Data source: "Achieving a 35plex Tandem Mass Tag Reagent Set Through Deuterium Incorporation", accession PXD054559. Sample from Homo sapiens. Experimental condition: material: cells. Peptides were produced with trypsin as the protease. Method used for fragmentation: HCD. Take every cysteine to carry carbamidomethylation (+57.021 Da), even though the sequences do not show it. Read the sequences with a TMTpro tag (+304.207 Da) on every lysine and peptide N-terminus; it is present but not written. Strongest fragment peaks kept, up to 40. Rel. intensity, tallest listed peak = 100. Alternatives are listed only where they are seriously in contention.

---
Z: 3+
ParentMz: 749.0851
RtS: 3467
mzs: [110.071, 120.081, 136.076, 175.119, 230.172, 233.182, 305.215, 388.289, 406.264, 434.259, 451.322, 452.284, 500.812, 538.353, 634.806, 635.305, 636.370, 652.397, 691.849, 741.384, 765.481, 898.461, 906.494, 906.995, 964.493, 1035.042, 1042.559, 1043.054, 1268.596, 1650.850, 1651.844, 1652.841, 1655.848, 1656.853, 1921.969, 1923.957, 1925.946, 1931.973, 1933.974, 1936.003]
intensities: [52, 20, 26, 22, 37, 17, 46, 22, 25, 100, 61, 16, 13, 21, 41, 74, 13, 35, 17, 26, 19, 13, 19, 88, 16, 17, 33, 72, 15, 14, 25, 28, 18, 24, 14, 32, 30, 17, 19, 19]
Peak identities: {"451.32": "y1", "652.40": "y3", "765.48": "y4", "906.49": "y14^2", "434.26": "b1", "406.26": "a1", "305.22": "whole tag"}
Match: EPNSSAQIDIVISNK and a sodium ion in place of a proton (+21.982 Da), position not fixed by the fragments, probability 0.40